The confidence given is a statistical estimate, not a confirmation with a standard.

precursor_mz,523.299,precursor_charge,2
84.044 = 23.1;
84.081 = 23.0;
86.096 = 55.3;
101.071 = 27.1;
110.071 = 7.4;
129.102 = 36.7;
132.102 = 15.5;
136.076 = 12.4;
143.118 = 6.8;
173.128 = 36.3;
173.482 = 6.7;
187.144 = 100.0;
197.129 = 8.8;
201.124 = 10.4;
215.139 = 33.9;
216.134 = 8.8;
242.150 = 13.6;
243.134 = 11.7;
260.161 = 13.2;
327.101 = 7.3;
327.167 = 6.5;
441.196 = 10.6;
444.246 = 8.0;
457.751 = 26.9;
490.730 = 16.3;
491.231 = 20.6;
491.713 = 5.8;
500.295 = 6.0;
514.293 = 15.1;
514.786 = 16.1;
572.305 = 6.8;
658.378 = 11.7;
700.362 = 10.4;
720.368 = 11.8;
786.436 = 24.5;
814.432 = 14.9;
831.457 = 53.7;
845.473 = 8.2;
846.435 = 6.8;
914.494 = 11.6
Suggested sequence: TLSKEVQQI (99%)
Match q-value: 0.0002 | Source protein: Kinesin-like protein KIF20B (KIF20B, Q96Q89) | Location: 928-936 | Observed mass: 1044.583 Da
Assigned peaks:
84.044 = 23.1 Imm-E-H2O;
84.081 = 23.0 Imm-K-NH3;
86.096 = 55.3 Imm-L/I;
101.071 = 27.1 Imm-Q;
110.071 = 7.4 ?;
129.102 = 36.7 ?;
132.102 = 15.5 y1+;
136.076 = 12.4 ?;
143.118 = 6.8 ?;
173.128 = 36.3 LS-CO internal;
173.482 = 6.7 ?;
187.144 = 100.0 a2+;
197.129 = 8.8 b2-H2O+;
201.124 = 10.4 LS internal;
215.139 = 33.9 b2+;
216.134 = 8.8 SK internal;
242.150 = 13.6 y2-H2O+;
243.134 = 11.7 y2-NH3+;
260.161 = 13.2 y2+;
327.101 = 7.3 ?;
327.167 = 6.5 ?;
441.196 = 10.6 ?;
444.246 = 8.0 SKEV internal;
457.751 = 26.9 b8++;
490.730 = 16.3 ?;
491.231 = 20.6 ?;
491.713 = 5.8 ?;
500.295 = 6.0 ?;
514.293 = 15.1 precursor-H2O++;
514.786 = 16.1 precursor-NH3++;
572.305 = 6.8 ?;
658.378 = 11.7 b6+;
700.362 = 10.4 ?;
720.368 = 11.8 ?;
786.436 = 24.5 b7+;
814.432 = 14.9 y7-NH3+;
831.457 = 53.7 y7+;
845.473 = 8.2 ?;
846.435 = 6.8 ?;
914.494 = 11.6 b8+

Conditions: Organism of origin: Homo sapiens. Conditions of this sample: run type: fraction series; strain: SK-N-MC expressing HLA-A*02:01; material: cells; health: Ewing sarcoma; treatment: interferon gamma; dose: 100 IU/mL; time: 24 h; extract: HLA class I peptides (bb7.2 immunoprecipitation); fraction: 5. The peptides were measured without protease digestion. Tandem mass spectra were obtained on Orbitrap Fusion by means of HCD fragmentation.